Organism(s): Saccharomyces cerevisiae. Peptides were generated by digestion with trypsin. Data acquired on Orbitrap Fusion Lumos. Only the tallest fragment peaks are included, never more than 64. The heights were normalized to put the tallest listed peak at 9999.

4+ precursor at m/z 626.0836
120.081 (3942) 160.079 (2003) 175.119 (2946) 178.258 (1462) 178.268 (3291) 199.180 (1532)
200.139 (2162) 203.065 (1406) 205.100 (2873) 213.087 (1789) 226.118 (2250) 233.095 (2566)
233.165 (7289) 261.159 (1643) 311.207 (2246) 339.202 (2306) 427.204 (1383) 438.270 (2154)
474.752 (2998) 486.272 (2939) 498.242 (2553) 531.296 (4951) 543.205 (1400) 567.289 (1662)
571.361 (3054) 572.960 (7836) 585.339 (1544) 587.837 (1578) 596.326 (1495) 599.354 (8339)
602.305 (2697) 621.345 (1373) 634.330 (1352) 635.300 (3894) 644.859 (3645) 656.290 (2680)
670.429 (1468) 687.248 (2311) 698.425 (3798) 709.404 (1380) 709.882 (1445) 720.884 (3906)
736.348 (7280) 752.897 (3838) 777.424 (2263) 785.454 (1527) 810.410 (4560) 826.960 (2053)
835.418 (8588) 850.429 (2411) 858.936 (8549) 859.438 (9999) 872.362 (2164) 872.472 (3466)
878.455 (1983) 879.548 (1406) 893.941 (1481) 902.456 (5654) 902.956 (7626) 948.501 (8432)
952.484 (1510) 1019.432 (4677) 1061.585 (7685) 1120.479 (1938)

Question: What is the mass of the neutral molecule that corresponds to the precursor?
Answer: The value is 2500.305 Da, the product of (m/z − 1.00728) and 4.

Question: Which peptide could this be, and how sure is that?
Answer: FIGPALVSPDSENIIIVTHAHDR
Confidence in the match: almost certain

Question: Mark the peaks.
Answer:
immonium F 120.081
y1 175.119
int. DS 203.065
y3-H2O^2 205.100
int. PD 213.087
int. GPA 226.118
a2 233.165
b2 261.159
int. IGPA 339.202
y3 427.204
y8^2 474.752
b5 486.272
y4 498.242
y9^2 531.296
int. PDSEN 543.205
a6 571.361
y15^3 572.960
y10^2 587.837
b6 599.354
y5 635.300
y11^2 644.859
int. PDSENI 656.290
a7 670.429
b7 698.425
y6 736.348
y13^2 752.897
b8 785.454
y14^2 810.410
y7 835.418
y15-NH3^2 850.429
y15^2 858.936
y15^2 13C 859.438
y16-NH3^2 893.941
y16^2 902.456
y16^2 13C 902.956
y8 948.501
y9 1061.585

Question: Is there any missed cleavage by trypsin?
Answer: Missed sites: 0.

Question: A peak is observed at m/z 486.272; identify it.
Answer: Ion b5 is the peak at m/z 486.272: the first 5 residues (FIGPA), charge 1+.